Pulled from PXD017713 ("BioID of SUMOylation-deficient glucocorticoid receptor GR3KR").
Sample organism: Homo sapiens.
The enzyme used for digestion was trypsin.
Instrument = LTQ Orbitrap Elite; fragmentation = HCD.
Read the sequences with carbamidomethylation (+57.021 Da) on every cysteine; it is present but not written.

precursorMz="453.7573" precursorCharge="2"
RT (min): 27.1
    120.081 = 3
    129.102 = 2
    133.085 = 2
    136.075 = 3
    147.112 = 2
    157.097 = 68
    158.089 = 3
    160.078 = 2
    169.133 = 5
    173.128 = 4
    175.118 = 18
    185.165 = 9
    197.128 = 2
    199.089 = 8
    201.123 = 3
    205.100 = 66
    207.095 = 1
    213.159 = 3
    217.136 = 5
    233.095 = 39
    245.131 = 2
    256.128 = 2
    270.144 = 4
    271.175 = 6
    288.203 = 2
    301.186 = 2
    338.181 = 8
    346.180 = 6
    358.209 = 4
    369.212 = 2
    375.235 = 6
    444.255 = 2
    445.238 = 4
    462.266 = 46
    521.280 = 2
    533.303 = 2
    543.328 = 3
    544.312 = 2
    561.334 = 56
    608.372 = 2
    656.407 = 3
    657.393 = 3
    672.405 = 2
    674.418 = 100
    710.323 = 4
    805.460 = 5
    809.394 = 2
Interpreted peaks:
y1-NH3 158.089
int. LS-CO 173.128
y1 175.118
int. VL-CO 185.165
int. LS 201.123
a2 205.100
int. VL 213.159
b2 233.095
b3 346.180
y3-NH3 358.209
y3 375.235
y5-H2O 543.328
y5-NH3 544.312
y5 561.334
y6-H2O 656.407
y6-NH3 657.393
y6 674.418
Peptide: MTLSVLSR - 65%; else MTLVSLSR - 20%
These differ by one swap of neighbours.